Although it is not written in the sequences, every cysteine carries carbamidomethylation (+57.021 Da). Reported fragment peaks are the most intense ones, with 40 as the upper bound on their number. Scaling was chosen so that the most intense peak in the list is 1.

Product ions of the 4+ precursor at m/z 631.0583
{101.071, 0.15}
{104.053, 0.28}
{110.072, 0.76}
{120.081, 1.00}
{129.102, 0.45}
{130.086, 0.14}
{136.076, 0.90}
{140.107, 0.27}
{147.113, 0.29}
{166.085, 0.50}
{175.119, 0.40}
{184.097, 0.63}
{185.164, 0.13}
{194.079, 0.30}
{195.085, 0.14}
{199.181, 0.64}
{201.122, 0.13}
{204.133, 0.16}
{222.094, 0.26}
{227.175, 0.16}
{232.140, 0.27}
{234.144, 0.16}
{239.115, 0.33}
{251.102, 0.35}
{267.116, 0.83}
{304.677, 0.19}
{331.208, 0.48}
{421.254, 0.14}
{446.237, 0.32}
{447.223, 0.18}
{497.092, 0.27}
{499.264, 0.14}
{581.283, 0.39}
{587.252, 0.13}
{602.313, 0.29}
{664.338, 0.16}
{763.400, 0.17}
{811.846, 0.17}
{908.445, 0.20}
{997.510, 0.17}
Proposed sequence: LLDYYDK(succ)HFTQPHVQDFVR
Certainty: high
Alternative assignments: n/a
PTMs: succinylation on K7; Formula: C117H165N29O34; Calculated mass: 2520.2074 Da; Precursor error: -1.3 ppm; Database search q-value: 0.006; Protein: Malonate--CoA ligase ACSF3, mitochondrial (Acsf3, Q3URE1); Position in protein: 300-318; Observed mass: 2520.204 Da; Stretches of unproven order: D3-Q11, P12-H13, Q15-D16, F17-V18
Explained peaks: Q immonium = 101.07 | H immonium = 110.07 | F immonium = 120.08 | Y immonium = 136.08 | y1 = 175.12 | a2 = 199.18 | b2 = 227.18 | y3 = 421.25 | y8 2+ = 499.26 | y5 = 664.34 | y6 = 763.40 | y8 = 997.51

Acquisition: Species sampled: Mus musculus. Enzymatic digestion was performed using trypsin. Run on Q Exactive HF, fragmented with HCD.